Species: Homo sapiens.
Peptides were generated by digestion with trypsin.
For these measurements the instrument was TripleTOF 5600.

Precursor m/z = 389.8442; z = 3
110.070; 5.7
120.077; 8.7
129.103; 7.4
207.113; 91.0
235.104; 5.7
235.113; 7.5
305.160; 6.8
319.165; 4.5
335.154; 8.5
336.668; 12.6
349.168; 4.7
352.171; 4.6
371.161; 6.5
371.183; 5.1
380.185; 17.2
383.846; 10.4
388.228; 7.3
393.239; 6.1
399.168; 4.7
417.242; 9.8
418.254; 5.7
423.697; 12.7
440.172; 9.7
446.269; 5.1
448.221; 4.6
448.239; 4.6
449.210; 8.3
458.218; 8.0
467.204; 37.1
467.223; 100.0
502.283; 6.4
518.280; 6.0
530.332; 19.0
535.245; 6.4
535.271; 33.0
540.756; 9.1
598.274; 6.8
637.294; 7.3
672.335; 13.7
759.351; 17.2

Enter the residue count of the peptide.
It has 10 residues.

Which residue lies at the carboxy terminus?
Arginine, written R.

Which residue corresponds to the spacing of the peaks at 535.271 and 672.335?
The separation is 137.064, consistent with histidine (H) at residue mass 137.059.

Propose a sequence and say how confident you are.
SFSSSHSLC(+57.02)R
How sure: 99%
Other possibilities: none

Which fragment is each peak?
335.15 y2, 448.24 y3, 535.27 y4, 672.34 y5, 336.67 y5^2, 759.35 y6, 380.19 y6^2, 423.70 y7^2, 467.22 y8^2, 540.76 y9^2, 235.10 b2, 371.18 y6-H2O^2, 458.22 y8-H2O^2, 207.11 a2, 383.85 precursor-H2O^3, 399.17 int(SSSH), 110.07 imm. H

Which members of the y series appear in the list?
y2, y3, y4, y5, y6, y7, y8 and y9.

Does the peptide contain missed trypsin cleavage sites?
There are none.